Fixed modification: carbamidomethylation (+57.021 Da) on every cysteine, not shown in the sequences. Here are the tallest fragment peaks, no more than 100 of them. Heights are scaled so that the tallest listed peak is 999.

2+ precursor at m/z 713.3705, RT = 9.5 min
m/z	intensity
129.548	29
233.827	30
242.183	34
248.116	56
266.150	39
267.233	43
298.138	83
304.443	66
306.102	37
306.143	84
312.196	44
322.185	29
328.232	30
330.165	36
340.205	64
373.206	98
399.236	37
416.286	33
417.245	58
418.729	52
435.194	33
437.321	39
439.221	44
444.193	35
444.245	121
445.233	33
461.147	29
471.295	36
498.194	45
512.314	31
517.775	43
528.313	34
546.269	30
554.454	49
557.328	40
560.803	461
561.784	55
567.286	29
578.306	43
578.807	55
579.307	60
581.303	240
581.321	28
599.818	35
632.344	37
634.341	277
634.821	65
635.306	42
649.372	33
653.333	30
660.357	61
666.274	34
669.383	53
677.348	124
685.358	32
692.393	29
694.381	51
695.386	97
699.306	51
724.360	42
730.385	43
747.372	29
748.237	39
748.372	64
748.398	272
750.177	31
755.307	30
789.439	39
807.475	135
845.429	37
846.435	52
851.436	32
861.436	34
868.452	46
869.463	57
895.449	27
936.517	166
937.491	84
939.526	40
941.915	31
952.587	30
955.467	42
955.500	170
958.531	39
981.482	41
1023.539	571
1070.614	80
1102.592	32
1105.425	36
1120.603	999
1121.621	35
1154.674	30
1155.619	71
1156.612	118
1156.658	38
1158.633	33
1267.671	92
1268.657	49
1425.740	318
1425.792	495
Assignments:
373.21  y3 +PEK
444.25  y4 +A
581.30  y5 +H
694.38  y6 +L
807.48  y7 +I
936.52  y8 +E
1023.54  y9 +S
1120.60  y10 +P
560.80  y10²⁺
1267.67  y11 +F
634.34  y11²⁺
306.14  b3 +SAF
845.43  b8
1102.59  y10-H2O
1425.74  prec
298.14  internal-APE
322.19  internal-LHA
330.17  internal-SEI
First choice: SAFPSEILHAPEK - 0.99
Modifications: none
Formula: C65H100N16O20
Intensity explained: 46%
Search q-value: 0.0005
From protein: Epoxide hydrolase 1 (Ephx1, Q9D379)
Residues: 399-411
Taxon: Mus musculus
Measured neutral mass: 1424.726 Da

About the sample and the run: In terms of species, the sample is from Mus musculus. The sample: material: sperm; genotype: wild type; extract: urea lysate, trypsin digest. The enzyme used for digestion was trypsin. Run on timsTOF Pro.